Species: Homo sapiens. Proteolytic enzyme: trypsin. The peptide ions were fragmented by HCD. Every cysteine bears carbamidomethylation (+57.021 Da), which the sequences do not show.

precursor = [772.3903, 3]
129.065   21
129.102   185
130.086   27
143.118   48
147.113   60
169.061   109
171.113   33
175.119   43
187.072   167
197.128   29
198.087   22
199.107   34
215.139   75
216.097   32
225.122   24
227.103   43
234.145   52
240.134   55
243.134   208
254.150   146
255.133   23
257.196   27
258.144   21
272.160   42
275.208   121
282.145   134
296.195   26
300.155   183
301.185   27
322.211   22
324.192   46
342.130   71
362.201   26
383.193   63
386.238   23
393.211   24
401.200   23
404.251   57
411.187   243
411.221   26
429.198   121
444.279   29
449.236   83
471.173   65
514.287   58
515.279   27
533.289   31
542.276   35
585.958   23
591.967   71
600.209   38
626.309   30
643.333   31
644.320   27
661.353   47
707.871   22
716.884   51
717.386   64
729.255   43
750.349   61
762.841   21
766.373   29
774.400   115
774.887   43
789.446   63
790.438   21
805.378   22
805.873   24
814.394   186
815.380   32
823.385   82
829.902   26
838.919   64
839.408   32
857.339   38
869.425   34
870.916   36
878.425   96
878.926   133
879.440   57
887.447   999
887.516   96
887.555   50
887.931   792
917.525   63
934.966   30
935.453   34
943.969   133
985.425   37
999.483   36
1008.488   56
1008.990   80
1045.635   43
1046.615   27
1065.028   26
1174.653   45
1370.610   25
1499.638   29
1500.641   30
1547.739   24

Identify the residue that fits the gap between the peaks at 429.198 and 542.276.
The match is leucine or isoleucine (L/I): gap 113.078, residue mass 113.084.

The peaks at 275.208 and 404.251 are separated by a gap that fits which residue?
The gap amounts to 129.043; the matching residue is glutamate (E) at residue mass 129.043.

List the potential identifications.
EGLELPEDEEEKKKQEEKK, 99%

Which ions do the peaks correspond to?
147.113 y1; 275.208 y2; 404.251 y3; 533.289 y4; 661.353 y5; 789.446 y6; 1045.635 y8; 716.884 y11(2+); 774.400 y12(2+); 838.919 y13(2+); 887.447 y14(2+); 187.072 b2; 300.155 b3; 429.198 b4; 542.276 b5; 129.102 y1-18; 130.086 y1-17; 257.196 y2-18; 386.238 y3-18; 515.279 y4-18; 258.144 y4-18(2+); 644.320 y5-17; 878.926 y14-17(2+); 169.061 b2-18; 282.145 b3-18; 411.187 b4-18; 272.160 a3; 401.200 a4; 514.287 a5; 143.118 int GL-28; 171.113 int GL; 199.107 int PE-28; 215.139 int LE-28; 225.122 int LE-18; 227.103 int PE; 243.134 int LE; 342.130 int PED; 471.173 int PEDE; 729.255 int PEDEEE; 717.386 y11(2+) M+1

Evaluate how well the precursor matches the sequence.
The calculated m/z is 772.3919, so the error is -2.1 ppm.

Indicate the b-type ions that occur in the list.
b2, b3, b4 and b5.

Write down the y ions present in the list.
y1, y2, y3, y4, y5, y6, y8, y11, y12, y13 and y14.

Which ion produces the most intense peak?
The m/z 887.447 peak is y14(2+), meaning the last 14 residues (PEDEEEKKKQEEKK), charge 2+.